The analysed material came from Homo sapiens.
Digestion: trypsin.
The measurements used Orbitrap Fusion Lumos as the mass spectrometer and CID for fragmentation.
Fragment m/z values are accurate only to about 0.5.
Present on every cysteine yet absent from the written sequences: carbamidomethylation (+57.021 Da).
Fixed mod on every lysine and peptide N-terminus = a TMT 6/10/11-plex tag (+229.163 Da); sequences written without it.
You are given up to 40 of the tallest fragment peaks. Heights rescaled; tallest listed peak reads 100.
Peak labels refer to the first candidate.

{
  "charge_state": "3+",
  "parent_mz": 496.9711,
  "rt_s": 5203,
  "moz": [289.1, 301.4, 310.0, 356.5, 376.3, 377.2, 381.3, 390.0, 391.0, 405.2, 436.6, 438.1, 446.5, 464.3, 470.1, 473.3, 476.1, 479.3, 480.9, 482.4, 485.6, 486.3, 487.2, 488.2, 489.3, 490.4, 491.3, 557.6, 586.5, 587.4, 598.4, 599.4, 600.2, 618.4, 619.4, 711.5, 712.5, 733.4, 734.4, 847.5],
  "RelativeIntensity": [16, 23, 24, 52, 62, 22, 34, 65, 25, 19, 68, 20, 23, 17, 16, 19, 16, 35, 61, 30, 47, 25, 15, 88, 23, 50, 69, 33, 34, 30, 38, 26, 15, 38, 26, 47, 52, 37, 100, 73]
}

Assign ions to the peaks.
436.6 b6 2+ | 390.0 y4 2+ | 376.3 y1 | 356.5 b5 2+ | 490.4 y2 | 711.5 b5 | 618.4 y3 | 598.4 b4 | 557.6 b8 2+ | 310.0 y3 2+ | 446.5 y5 2+ | 377.2 y1 M+1 | 473.3 y2-NH3

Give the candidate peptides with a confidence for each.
{"AALLLCQNK": "99%"}